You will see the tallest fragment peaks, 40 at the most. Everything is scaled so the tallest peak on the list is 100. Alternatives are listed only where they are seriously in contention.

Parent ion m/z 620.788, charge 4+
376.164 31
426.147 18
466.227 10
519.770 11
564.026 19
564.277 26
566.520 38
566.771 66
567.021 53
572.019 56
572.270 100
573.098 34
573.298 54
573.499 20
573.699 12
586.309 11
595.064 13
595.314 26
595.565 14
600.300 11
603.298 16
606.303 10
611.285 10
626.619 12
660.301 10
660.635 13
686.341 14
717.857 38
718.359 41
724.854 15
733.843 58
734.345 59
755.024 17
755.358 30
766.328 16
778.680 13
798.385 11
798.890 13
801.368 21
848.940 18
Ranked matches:
1. KRDEESSVPETIDDLM[+31.9898]TPEEK (40%)
Peak annotations: 603.298 y5; 766.328 y6; 466.227 b8^2; 686.341 b12^2; 801.368 b14^2; 572.270 b15^3; 626.619 b16^3; 660.301 b17^3; 778.680 b20^3; 660.635 b17^3 13C

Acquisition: Sample origin: Mus musculus. Experimental condition: material: hippocampal synaptosomes; treatment: DSSO cross-linking. Proteins were subjected to digestion with trypsin. MS instrument: LTQ Orbitrap | fragmentation: CID.